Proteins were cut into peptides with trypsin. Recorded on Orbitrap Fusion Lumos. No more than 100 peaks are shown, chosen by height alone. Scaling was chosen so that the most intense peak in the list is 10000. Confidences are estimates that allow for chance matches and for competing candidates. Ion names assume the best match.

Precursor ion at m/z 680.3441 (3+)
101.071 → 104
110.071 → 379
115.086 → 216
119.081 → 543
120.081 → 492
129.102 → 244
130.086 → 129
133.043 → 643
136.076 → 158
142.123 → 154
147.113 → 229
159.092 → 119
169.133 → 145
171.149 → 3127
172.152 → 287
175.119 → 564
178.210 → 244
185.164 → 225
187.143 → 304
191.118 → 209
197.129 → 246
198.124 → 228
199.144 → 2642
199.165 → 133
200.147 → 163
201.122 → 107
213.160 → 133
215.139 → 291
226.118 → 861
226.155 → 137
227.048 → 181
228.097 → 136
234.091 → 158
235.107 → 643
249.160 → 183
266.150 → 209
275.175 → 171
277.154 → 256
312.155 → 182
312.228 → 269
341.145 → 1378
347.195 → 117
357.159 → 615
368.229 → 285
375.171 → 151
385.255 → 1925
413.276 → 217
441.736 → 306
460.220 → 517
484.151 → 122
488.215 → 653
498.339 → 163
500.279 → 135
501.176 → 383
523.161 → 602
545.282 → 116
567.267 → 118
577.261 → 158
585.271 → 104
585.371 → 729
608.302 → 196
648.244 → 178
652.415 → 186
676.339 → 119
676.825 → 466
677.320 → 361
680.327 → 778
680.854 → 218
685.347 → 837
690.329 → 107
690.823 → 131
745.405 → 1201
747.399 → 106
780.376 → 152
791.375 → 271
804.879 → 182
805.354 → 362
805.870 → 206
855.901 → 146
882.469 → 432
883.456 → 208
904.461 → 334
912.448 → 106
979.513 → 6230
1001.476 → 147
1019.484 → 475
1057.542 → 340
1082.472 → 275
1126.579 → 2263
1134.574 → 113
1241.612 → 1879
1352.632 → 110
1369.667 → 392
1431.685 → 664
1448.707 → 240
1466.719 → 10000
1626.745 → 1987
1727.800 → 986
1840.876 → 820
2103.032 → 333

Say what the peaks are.
- 175.119: y1 +R
- 385.255: y3 +PL
- 498.339: y4 +I
- 585.371: y5 +S
- 745.405: y6 +C[Carbamidomethyl]
- 882.469: y7 +H
- 441.736: y7++
- 979.513: y8 +P
- 1126.579: y9 +F
- 1241.612: y10 +D
- 1369.667: y11 +Q
- 1466.719: y12 +P
- 1626.745: y13 +C[Carbamidomethyl]
- 1727.800: y14 +T
- 1840.876: y15 +I
- 199.144: b2 +VV
- 312.228: b3 +I
- 413.276: b4 +T
- 368.229: y3-NH3
- 1352.632: y11-NH3
- 676.339: y11-H2O++
- 676.825: y11-NH3++
- 1448.707: y12-H2O
- 804.879: y13-H2O++
- 171.149: a2
- 185.164: int(VI-CO)
- 187.143: int(IT-CO)
- 197.129: int(IT-H2O)
- 198.124: int(PQ-CO)
- 201.122: int(SI)
- 213.160: int(VI)
- 215.139: int(IT)
- 226.118: int(PQ)
- 341.145: int(PQD)
- 357.159: int(ITC[Carbamidomethyl]-H2O)
- 375.171: int(ITC[Carbamidomethyl])
- 488.215: int(PQDF)
- 501.176: int(C[Carbamidomethyl]PQD)
- 585.271: int(PQDFP)
- 101.071: imm. Q
- 110.071: imm. H
- 120.081: imm. F
- 133.043: imm. C(cam)
- 172.152: a2 iso1
- 200.147: b2 iso1

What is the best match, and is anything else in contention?
VVITC[Carbamidomethyl]PQDFPHC[Carbamidomethyl]SIPLR (high, 99%)

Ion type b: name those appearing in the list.
b2, b3 and b4.